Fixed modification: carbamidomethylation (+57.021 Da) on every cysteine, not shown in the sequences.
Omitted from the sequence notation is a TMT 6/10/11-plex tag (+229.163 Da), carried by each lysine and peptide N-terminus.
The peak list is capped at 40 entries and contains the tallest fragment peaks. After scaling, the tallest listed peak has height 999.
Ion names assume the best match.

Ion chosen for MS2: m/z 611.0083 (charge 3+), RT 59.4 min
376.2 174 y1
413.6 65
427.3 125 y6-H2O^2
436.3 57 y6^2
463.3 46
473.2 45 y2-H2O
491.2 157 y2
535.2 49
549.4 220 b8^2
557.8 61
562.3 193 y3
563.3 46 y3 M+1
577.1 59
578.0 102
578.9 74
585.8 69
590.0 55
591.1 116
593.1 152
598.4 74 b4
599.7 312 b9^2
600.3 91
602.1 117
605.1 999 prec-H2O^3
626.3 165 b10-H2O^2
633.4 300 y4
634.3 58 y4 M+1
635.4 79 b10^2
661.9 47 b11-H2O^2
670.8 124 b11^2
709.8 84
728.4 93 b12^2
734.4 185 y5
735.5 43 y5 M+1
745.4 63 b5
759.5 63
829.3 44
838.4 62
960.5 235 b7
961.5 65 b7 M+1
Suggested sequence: ASPLFSQHTAADK (99%)
Mods: only the fixed ones
Elemental formula: C76[13C]8H133N19[15N]2O24
Precursor mass error: -0.6 ppm
Backbone bonds with an ion: 8 of 12
Source protein: Pre-rRNA-processing protein TSR1 homolog (TSR1, Q2NL82)

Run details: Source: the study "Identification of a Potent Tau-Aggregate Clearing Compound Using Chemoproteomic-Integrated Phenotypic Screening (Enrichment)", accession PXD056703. The analysed material came from Homo sapiens. Sample details: strain: SH-SY5Y; material: cell lysate; extract: streptavidin enrichment of probe-labelled proteins. Protease: trypsin. Instrument = Orbitrap Fusion Lumos; fragmentation = CID. Fragment tolerance: 0.5 m/z.